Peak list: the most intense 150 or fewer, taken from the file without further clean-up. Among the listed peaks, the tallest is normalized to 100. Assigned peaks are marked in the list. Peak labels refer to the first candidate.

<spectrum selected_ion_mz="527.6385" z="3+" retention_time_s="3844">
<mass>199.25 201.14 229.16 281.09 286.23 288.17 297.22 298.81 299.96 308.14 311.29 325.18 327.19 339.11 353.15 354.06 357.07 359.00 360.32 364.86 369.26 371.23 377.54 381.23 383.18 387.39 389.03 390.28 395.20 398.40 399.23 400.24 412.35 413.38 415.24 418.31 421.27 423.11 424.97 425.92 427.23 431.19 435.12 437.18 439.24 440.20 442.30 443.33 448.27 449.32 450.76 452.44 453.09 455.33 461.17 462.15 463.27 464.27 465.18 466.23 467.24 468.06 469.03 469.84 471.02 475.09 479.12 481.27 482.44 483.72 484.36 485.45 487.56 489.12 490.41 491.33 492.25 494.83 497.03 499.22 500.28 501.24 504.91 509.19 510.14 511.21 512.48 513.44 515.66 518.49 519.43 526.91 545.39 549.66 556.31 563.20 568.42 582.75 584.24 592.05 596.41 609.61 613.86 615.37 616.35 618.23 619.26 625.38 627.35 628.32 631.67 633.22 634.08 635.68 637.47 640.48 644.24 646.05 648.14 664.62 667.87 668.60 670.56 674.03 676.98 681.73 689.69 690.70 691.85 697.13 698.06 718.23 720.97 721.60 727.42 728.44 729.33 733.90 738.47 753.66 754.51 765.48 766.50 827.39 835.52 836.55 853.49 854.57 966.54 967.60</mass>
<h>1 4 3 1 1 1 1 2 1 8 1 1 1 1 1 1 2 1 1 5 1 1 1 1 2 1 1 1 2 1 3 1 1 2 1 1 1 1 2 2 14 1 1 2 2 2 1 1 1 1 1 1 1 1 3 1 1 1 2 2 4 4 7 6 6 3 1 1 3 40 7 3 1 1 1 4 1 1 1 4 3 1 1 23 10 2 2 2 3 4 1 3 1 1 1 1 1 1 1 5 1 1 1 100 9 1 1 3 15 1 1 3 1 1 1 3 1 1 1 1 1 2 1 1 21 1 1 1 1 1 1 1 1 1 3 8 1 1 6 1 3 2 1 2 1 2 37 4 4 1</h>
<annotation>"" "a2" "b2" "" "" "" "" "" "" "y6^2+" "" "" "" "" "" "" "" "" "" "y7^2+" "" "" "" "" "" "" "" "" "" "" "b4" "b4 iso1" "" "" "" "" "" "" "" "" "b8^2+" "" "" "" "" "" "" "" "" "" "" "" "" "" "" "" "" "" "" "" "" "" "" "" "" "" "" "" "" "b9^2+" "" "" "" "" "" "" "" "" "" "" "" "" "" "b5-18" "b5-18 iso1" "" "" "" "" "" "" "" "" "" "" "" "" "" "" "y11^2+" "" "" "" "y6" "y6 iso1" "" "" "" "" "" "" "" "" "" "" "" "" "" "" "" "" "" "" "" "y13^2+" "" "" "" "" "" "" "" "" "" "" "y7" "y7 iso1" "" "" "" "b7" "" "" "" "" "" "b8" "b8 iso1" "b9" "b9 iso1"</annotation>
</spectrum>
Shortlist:
1) DIGIQLNVIPQVSGK, firm
Mods: none
Calculated mass: 1579.8934 Da
Mass error: +0.2 ppm
Bonds covered: 5 of 14
Precursor neutral mass: 1579.894 Da

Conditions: Sample conditions: run type: fraction series; organism: Methanosaeta and Candidatus Velamenicoccus archaeovorus (enrichment culture); material: cells; medium: methanogenic medium with limonene as carbon source; extract: 10 000 S pellet (10kS cells); fraction: gel slice 01. Enzyme: trypsin. Acquisition: CID on LTQ Orbitrap Velos. Fragment tolerance: 0.5 m/z.